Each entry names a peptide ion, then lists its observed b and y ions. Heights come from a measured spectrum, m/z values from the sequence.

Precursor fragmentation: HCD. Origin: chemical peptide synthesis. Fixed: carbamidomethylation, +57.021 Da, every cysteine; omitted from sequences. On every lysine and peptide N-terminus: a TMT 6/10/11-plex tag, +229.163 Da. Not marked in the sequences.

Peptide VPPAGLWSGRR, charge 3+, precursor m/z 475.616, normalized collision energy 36
(1096.60 3%) "y10+"
(999.55 6%) "y9+"
(902.50 3%) "y8+"
(831.46 4%) "y7+"
(774.44 3%) "y6+"
(764.49 21%) "b6+"
(661.35 15%) "y5+"
(651.40 56%) "b5+"
(625.86 7%) "b10++"
(594.38 7%) "b4+"
(548.80 100%) "y10++"
(523.34 25%) "b3+"
(500.28 26%) "y9++"
(475.27 39%) "y4+"
(451.75 2%) "y8++"
(426.29 9%) "b2+"
(416.23 7%) "y7++"
(388.24 7%) "y3+"
(387.72 7%) "y6++"
(331.18 18%) "y5++"
(329.24 89%) "b1+"
(238.14 4%) "y4++"
(194.62 2%) "y3++"
(175.12 53%) "y1+"

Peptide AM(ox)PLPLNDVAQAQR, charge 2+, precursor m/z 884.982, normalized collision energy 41
(1321.72 18%) "y12+"
(1224.67 3%) "y11+"
(1111.59 25%) "y10+"
(1097.59 2%) "b8+"
(1014.53 4%) "y9+"
(901.45 7%) "y8+"
(787.41 8%) "y7+"
(672.38 71%) "y6+"
(658.38 13%) "b4+"
(573.31 13%) "y5+"
(556.30 4%) "y10++"
(545.30 3%) "b3+"
(502.27 7%) "y4+"
(448.24 22%) "b2+"
(394.21 2%) "y7++"
(374.21 10%) "y3+"
(303.18 7%) "y2+"
(301.21 100%) "b1+"
(175.12 37%) "y1+"

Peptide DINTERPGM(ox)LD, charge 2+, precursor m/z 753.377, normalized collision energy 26
(1161.56 33%) "y10+"
(1048.47 23%) "y9+"
(958.52 29%) "b6+"
(934.43 11%) "y8+"
(833.38 9%) "y7+"
(802.41 43%) "b5+"
(704.34 24%) "y6+"
(686.86 100%) "b10++"
(673.37 27%) "b4+"
(630.32 23%) "b9++"
(572.32 13%) "b3+"
(556.80 8%) "b8++"
(548.24 42%) "y5+"
(479.76 34%) "b6++"
(458.28 22%) "b2+"
(345.20 38%) "b1+"

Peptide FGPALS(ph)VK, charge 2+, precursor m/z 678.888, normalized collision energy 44
(715.43 16%) "b5+"
(602.35 36%) "b4+"
(531.31 8%) "b3+"
(475.34 22%) "y2+"
(434.26 47%) "b2+"
(377.24 54%) "b1+"
(376.28 100%) "y1+"

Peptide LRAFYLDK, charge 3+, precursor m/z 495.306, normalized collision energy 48
(1108.64 3%) "b7+"
(993.61 1%) "b6+"
(914.52 3%) "y5+"
(880.52 6%) "b5+"
(717.46 8%) "b4+"
(604.39 29%) "y3+"
(570.39 4%) "b3+"
(554.82 11%) "b7++"
(499.36 7%) "b2+"
(497.31 6%) "b6++"
(491.30 61%) "y2+"
(440.77 12%) "b5++"
(376.28 100%) "y1+"
(359.23 14%) "b4++"
(343.25 31%) "b1+"
(285.70 9%) "b3++"
(250.18 44%) "b2++"

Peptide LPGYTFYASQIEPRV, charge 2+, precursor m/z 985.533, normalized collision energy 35
(1627.81 41%) "y14+"
(1599.83 3%) "b12+"
(1530.76 5%) "y13+"
(1473.74 2%) "y12+"
(1470.78 2%) "b11+"
(1357.70 3%) "b10+"
(1310.67 8%) "y11+"
(1229.64 2%) "b9+"
(1209.63 9%) "y10+"
(1142.61 4%) "b8+"
(1071.57 4%) "b7+"
(1062.56 8%) "y9+"
(926.99 1%) "b14++"
(908.51 9%) "b6+"
(899.49 9%) "y8+"
(828.46 6%) "y7+"
(814.41 2%) "y14++"
(761.44 6%) "b5+"
(741.43 3%) "y6+"
(660.39 5%) "b4+"
(613.37 3%) "y5+"
(500.28 4%) "y4+"
(497.33 5%) "b3+"
(440.31 3%) "b2+"
(371.24 73%) "y3+"
(343.25 100%) "b1+"